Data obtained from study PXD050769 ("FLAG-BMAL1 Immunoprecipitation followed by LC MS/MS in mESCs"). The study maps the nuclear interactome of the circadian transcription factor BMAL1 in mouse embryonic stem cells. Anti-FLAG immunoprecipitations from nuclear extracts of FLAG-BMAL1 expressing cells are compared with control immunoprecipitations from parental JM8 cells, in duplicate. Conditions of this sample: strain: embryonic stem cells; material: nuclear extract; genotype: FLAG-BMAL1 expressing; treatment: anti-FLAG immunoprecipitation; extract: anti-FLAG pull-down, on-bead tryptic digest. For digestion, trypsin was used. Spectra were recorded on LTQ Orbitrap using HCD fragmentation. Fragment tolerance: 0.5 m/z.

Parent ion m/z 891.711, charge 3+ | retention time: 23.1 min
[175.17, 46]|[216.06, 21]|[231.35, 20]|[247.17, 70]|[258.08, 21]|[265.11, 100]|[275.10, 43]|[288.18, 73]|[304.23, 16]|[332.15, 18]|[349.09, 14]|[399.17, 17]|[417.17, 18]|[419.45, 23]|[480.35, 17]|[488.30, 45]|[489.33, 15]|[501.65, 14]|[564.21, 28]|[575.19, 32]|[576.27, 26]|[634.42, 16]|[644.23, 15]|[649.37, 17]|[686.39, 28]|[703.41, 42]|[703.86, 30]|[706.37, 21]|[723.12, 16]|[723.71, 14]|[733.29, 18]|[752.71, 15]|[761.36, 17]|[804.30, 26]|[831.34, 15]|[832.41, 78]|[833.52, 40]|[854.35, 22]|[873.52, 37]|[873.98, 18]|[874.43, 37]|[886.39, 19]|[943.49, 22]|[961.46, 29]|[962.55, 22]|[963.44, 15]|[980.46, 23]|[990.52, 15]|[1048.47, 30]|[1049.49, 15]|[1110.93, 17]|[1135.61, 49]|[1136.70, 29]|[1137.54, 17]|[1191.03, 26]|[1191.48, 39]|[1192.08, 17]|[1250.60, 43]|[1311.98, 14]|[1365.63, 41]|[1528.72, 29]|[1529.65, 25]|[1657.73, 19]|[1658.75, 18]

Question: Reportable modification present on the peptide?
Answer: No modifications to list.

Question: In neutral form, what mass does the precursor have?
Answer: The value is 2672.111 Da, the product of (m/z − 1.00728) and 3.

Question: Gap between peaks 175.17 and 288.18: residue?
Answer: The spacing of 113.01 matches leucine or isoleucine (L/I), whose residue mass is 113.08.

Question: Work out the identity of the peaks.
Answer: 175.17 (y1 +R); 288.18 (y2 +I); 488.30 (y4 +AE); 575.19 (y5 +S); 703.41 (y6 +Q); 832.41 (y7 +E); 961.46 (y8 +E); 1048.47 (y9 +S); 1135.61 (y10 +S); 1250.60 (y11 +D); 1365.63 (y12 +D); 1528.72 (y13 +Y); 1657.73 (y14 +E); 990.52 (y17++ +GKH); 1191.48 (y21++); 399.17 (y3-H2O); 686.39 (y6-NH3); 943.49 (y8-H2O); 275.10 (b2-H2O); 332.15 (b3-H2O); 733.29 (b7-H2O); 265.11 (a2); 417.17 (y3 or y7++); 489.33 (y4 isotope); 833.52 (y7 isotope); 962.55 (y8 isotope); 1049.49 (y9 isotope); 1136.70 (y10 isotope); 1529.65 (y13 isotope); 1658.75 (y14 isotope)

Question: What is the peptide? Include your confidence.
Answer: EYGSQEGKHEYDDSSEEQSAEIR
Confidence: near certain

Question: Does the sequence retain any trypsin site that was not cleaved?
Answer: 1 (after K8).